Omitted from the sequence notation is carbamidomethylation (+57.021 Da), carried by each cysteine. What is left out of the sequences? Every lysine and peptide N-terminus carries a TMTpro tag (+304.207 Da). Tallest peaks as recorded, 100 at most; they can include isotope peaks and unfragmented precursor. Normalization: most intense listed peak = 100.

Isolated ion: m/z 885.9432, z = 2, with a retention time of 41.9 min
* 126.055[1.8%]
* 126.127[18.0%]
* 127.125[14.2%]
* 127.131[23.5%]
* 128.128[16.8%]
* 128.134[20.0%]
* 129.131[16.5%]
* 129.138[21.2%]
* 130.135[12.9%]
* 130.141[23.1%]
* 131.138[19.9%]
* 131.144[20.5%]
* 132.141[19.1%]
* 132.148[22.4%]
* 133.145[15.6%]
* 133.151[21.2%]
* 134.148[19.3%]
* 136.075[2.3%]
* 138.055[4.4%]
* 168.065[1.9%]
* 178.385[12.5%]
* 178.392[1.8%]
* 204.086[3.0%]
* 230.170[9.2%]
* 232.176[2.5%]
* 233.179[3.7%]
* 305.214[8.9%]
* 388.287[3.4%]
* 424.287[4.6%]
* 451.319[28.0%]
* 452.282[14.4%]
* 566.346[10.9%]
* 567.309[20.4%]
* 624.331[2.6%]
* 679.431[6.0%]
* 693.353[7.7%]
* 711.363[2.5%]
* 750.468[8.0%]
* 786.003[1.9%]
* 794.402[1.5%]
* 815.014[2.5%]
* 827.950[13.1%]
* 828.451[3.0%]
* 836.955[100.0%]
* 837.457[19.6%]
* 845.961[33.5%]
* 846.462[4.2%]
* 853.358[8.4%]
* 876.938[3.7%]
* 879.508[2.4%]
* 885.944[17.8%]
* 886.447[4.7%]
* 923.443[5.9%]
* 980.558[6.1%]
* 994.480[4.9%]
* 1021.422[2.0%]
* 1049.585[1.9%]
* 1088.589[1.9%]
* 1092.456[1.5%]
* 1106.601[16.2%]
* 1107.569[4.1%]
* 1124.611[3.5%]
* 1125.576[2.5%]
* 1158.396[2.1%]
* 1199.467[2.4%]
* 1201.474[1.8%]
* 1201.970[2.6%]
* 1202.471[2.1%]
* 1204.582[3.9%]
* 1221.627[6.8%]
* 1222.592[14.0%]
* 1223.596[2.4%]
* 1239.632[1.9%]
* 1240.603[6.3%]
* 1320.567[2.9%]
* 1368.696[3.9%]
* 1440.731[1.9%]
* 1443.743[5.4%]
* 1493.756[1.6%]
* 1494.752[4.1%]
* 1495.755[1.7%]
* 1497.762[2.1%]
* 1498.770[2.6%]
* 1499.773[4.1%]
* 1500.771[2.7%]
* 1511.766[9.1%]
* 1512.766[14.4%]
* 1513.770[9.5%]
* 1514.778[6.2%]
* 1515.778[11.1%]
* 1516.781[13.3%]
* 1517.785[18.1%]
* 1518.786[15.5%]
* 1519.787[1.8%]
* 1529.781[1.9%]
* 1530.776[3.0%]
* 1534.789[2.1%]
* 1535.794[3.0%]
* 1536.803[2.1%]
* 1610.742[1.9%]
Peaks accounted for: 1204.582: y(11)-NH3; 876.938: precursor-H2O^2; 885.944: precursor^2; 305.214: cleaved tag; 126.127: tag reporter; 127.125: tag reporter; 127.131: tag reporter; 128.128: tag reporter; 128.134: tag reporter; 129.131: tag reporter; 129.138: tag reporter; 130.135: tag reporter; 130.141: tag reporter; 131.138: tag reporter; 131.144: tag reporter; 132.141: tag reporter; 132.148: tag reporter; 133.145: tag reporter; 133.151: tag reporter; 134.148: tag reporter; 886.447: precursor^2 iso1
Assignment: TSGEATVAAAICCR 60%
Measured neutral mass: 1769.872 Da

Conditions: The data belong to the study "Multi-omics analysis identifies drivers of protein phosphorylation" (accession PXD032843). The sample comes from Mus musculus. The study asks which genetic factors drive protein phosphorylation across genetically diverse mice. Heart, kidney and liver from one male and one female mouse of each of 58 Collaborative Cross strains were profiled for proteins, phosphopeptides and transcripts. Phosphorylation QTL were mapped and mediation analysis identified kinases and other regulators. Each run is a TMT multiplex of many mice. The protease used was trypsin. Frag. method: HCD.